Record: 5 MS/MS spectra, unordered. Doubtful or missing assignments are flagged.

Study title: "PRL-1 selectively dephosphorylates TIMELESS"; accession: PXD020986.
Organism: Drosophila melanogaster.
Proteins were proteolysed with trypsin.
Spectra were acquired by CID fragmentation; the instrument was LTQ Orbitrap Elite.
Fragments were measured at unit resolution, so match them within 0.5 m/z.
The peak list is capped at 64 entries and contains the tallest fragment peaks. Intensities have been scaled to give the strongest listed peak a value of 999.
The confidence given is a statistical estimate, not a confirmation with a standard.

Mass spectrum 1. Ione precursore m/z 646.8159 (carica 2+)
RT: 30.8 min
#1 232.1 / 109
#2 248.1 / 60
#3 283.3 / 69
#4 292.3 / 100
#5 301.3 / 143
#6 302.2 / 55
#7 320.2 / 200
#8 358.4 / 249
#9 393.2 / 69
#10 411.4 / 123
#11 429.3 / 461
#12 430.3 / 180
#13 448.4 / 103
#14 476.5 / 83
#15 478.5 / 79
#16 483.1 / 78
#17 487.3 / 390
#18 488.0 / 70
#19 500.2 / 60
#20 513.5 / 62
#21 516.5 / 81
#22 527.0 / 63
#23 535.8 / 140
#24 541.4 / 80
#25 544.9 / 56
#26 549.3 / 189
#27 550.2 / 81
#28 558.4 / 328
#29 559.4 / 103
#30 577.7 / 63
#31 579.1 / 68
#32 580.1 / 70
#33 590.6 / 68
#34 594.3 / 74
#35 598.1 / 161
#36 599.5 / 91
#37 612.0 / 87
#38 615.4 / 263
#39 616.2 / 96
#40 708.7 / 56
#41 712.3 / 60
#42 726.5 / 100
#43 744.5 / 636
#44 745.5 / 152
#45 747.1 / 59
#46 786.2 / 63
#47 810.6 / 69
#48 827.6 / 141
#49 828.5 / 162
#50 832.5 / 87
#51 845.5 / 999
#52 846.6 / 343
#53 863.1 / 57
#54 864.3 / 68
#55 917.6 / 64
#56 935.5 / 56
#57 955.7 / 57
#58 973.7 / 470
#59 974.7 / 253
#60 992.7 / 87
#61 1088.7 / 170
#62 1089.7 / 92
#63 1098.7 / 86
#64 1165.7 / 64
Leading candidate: [Carbamidomethyl]-FDKTWEAGPGK
Conf.: 0.85
Error: -1.9 ppm | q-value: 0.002
Matched peaks:
ion	m/z
y3	301.3
y4	358.4
y5	429.3
y6	558.4
y7	744.5
y8	845.5
y9	973.7
y9^2+	487.3
y10	1088.7
y10^2+	544.9
b2	320.2
b3	448.4
b4	549.3
b7	935.5
b8	992.7
b9	1089.7
y3-H2O	283.3
y6-NH3	541.4
y7-H2O	726.5
y8-H2O	827.6
y8-NH3	828.5
y9-H2O	955.7
y9-H2O^2+	478.5
b7-H2O	917.6
a2	292.3
b4 M+1	550.2
y6 M+1	559.4
y7 M+1	745.5
y8 M+1	846.6
y9 M+1	974.7

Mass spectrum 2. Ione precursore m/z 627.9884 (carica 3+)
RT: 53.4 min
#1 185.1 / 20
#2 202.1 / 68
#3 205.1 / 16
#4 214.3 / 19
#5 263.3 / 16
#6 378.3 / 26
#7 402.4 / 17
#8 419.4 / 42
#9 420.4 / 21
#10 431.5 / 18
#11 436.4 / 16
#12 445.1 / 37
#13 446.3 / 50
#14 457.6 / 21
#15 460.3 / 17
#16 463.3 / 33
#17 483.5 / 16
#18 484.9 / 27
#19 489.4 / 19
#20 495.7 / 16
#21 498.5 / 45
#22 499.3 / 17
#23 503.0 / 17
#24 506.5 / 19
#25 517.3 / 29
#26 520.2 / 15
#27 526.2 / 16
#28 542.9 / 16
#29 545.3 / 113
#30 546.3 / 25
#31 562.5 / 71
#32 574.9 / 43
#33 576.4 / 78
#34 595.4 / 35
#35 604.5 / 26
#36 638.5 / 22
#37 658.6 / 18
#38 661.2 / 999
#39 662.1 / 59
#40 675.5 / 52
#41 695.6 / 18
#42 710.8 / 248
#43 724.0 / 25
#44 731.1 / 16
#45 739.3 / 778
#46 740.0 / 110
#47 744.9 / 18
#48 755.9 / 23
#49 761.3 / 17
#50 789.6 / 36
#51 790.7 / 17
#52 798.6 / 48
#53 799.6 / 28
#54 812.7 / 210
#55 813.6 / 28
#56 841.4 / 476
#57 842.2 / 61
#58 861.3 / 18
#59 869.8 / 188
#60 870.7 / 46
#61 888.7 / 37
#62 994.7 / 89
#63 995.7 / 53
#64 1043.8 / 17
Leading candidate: [Carbamidomethyl]-SGGFGVIGRPVSYEPFR
Conf.: 0.80
Matched peaks:
ion	m/z
y3	419.4
y6	798.6
y8	994.7
y10^2+	604.5
y11^2+	661.2
y12^2+	710.8
y13^2+	739.3
y14^2+	812.7
y15^2+	841.4
y16^2+	869.8
b5	463.3
b6	562.5
b7	675.5
b9	888.7
b9^2+	445.1
y6 M+1	799.6
y8 M+1	995.7

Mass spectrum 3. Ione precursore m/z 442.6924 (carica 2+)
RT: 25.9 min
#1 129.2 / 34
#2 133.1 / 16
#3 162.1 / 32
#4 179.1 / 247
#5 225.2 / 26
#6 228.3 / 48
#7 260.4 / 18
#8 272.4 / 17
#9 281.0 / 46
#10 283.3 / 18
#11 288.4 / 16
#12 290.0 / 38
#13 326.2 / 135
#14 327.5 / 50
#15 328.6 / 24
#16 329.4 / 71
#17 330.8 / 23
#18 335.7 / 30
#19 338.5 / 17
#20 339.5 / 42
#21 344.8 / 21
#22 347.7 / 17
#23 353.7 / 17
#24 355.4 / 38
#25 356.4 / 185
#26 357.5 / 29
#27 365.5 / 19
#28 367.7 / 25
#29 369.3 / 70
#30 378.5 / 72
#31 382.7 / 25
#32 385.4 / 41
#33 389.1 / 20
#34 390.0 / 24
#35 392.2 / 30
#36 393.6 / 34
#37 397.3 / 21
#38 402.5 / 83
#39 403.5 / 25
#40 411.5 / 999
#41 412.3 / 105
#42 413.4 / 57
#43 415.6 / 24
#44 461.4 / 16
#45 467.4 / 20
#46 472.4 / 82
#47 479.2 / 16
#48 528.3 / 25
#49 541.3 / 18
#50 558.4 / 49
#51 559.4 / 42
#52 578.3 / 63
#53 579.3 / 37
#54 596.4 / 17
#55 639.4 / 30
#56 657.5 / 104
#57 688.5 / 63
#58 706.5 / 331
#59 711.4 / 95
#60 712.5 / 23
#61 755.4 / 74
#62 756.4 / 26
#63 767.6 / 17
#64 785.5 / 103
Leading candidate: VKEDSFC[Carbamidomethyl]
Conf.: 0.99
Error: -4.9 ppm | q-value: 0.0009
Matched peaks:
ion	m/z
y1	179.1
y2	326.2
y4	528.3
y5	657.5
y6	785.5
b2	228.3
b4	472.4
b6	706.5
y5-H2O	639.4
b6-H2O	688.5
a3	329.4

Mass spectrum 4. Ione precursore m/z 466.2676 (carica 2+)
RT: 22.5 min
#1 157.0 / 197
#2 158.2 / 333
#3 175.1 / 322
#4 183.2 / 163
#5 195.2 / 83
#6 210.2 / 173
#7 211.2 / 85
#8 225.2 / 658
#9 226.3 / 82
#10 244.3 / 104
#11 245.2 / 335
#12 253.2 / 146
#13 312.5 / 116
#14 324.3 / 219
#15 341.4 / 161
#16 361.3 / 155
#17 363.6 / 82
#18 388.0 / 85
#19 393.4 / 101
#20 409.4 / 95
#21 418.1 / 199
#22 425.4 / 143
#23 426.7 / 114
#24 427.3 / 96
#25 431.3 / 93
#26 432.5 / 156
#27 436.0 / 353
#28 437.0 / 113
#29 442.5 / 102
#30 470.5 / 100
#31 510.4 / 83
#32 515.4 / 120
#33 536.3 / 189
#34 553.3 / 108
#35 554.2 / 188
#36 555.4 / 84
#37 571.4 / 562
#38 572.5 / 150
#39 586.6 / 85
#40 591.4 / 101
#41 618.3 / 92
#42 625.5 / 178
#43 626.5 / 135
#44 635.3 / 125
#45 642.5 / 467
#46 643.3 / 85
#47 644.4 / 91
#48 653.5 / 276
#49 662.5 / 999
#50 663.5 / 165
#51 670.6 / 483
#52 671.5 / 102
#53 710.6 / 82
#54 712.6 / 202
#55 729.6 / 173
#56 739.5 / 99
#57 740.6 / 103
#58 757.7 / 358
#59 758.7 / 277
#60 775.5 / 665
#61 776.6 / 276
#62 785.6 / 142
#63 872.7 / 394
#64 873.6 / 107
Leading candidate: RLAETVSR
Conf.: 0.99
Error: -4.3 ppm | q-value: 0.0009
Matched peaks:
ion	m/z
y1	175.1
y3	361.3
y5	591.4
y6	662.5
y7	775.5
b3	341.4
b4	470.5
b5	571.4
b6	670.6
b7	757.7
y2-H2O	244.3
b2-NH3	253.2
b3-NH3	324.3
b5-H2O	553.3
b6-NH3	653.5
b7-H2O	739.5
b7-NH3	740.6
b5 M+1	572.5
y6 M+1	663.5
b6 M+1	671.5
y7 M+1	776.6

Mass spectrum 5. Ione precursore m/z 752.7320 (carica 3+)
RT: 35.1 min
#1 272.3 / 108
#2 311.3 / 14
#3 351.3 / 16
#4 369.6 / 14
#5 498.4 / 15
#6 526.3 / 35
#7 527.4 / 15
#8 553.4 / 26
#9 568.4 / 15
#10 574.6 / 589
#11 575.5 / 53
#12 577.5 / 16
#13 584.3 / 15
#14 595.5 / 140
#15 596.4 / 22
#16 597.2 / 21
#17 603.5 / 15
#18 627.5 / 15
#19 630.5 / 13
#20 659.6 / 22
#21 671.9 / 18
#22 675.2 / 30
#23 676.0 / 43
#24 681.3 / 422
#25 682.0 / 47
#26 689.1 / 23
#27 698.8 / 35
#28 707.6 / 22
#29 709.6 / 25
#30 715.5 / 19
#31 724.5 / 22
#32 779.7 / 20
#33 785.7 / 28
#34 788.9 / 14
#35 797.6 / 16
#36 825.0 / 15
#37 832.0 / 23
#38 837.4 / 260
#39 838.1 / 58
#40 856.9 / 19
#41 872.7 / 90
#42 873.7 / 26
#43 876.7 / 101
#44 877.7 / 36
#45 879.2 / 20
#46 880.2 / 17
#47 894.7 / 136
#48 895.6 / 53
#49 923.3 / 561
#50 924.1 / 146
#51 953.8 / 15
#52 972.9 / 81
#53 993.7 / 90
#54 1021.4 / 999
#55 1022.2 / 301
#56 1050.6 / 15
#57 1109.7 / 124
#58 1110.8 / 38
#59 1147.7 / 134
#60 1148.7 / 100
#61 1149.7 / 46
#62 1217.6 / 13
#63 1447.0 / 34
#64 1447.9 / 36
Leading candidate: SKPVTAPAELDPPKTEPPEPR
Conf.: 0.99
Error: -2.5 ppm | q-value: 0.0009
Matched peaks:
ion	m/z
y2	272.3
y5	595.5
y6	724.5
y10	1147.7
y10^2+	574.6
y15^2+	837.4
y16^2+	872.7
y17^2+	923.3
y18^2+	972.9
y19^2+	1021.4
b11	1109.7
y19^3+ or b7	681.3
y5 M+1	596.4
b11 M+1	1110.8
y10 M+1	1148.7